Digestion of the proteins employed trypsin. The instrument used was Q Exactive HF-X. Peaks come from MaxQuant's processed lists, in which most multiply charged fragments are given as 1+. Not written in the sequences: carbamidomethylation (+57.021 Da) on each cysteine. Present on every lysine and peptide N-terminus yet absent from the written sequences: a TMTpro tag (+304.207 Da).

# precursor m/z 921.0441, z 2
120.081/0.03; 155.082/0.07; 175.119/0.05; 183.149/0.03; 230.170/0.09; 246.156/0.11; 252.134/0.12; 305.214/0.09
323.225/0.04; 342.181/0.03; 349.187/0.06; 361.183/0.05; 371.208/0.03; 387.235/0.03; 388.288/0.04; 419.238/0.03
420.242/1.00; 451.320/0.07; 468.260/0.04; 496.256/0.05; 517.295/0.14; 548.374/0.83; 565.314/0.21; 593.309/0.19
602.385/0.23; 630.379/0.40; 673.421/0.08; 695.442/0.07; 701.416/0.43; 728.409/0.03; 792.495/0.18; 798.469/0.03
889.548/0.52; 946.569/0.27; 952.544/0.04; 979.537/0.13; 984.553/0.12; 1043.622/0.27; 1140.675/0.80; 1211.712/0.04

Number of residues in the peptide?
The peptide has 12 residues.

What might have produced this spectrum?
DPIAPPGPPFPK 0.99

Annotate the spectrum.
420.242 [b1+], 548.374 [y2+], 1140.675 [y8+], 889.548 [y5+], 701.416 [b4+], 630.379 [b3+], 946.569 [y6+], 1043.622 [y7+], 602.385 [a3+], 593.309 [internal PPGPPF], 792.495 [y4+], 517.295 [b2+], 252.134 [internal PPG], 305.214 [tag ion], 673.421 [a4+], 451.320 [y1+], 695.442 [y3+], 155.082 [internal PG], 349.187 [internal PPGP], 496.256 [internal PGPPF], 952.544 [b7+], 1211.712 [y9+], 342.181 [internal PPF], 798.469 [b5+], 120.081 [imm F]